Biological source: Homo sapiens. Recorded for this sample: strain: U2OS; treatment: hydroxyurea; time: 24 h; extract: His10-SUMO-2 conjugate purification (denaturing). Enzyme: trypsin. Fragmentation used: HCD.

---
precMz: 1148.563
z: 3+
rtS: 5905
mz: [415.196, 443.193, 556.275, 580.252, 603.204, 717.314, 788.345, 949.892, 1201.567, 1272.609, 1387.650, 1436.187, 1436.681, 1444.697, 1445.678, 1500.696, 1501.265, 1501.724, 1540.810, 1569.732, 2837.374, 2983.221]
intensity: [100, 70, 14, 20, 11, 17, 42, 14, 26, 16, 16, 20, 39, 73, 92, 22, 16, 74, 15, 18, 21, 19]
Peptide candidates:
  (-17.03)-QPAYLGGENLELRDYQLEGLNWLAHSWC(+57.02)K	90%
PTMs: cyclisation to pyroglutamate on the N-terminus and carbamidomethylation on C28; Molecular formula: C156H227N41O46S; Calculated mass: 3442.6405 Da; Intensity explained: 61%; Backbone bonds with an ion: 8 of 28; From protein: Chromodomain-helicase-DNA-binding protein 2 (CHD2, O14647); Taxon: Homo sapiens
Ions assigned: y4 (580.252); y5 (717.314); y6 (788.345); y9 (1201.567); y12 (1500.696); y22(2+) (1387.650); y24(2+) (1444.697); b4 (443.193); b5 (556.275); y24-NH3(2+) (1436.187); a4 (415.196); y24-NH3(2+) 13C (1436.681)